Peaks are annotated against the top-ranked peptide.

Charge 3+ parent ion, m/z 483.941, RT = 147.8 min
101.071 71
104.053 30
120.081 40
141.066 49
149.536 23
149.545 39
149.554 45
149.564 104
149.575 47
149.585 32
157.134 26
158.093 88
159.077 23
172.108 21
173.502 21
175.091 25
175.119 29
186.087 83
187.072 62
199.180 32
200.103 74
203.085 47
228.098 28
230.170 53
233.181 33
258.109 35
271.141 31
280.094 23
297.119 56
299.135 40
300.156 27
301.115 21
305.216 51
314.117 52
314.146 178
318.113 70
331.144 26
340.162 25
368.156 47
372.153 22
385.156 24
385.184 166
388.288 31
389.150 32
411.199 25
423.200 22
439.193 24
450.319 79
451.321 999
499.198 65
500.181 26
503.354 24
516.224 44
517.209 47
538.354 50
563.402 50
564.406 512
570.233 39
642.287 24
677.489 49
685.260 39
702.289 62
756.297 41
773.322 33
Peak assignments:
* 451.321 = y(1) +K[TMTpro]
* 564.406 = y(2) +L
* 677.489 = y(3) +L
* 186.087 = b(2) +NA
* 314.146 = b(3) +Q
* 385.184 = b(4) +A
* 516.224 = b(5) +M
* 702.289 = b(7) +AD
* 773.322 = b(8) +A
* 297.119 = b(3)-NH3
* 368.156 = b(4)-NH3
* 499.198 = b(5)-NH3
* 570.233 = b(6)-NH3
* 685.260 = b(7)-NH3
* 756.297 = b(8)-NH3
* 158.093 = a(2)
* 159.077 = internal AD-CO
* 172.108 = internal AQ-CO
* 175.091 = internal AM-CO
* 187.072 = internal AD
* 200.103 = internal AQ
* 203.085 = internal AM
* 258.109 = internal ADA
* 271.141 = internal AQA
* 300.156 = internal DAL
* 318.113 = internal MAD
* 331.144 = internal QAM
* 389.150 = internal AMAD
* 101.071 = Q immonium
* 104.053 = M immonium
* 305.216 = intact tag
Peptide call: NAQAMADALLK[TMTpro] (prob. 99%)
Modified residues: a TMTpro tag on K11
Elemental formula: C56[13C]7H109N15[15N]2O19S
Bonds covered: 8 of 10
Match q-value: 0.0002
Neutral mass: 1448.801 Da
Order taken from the database: N1-A2, A6-D7

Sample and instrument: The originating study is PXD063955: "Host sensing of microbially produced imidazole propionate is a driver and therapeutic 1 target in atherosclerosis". In terms of species, the sample is from Mus musculus. The proteins had been digested by trypsin. Spectra were acquired by HCD fragmentation; the instrument was Orbitrap Fusion.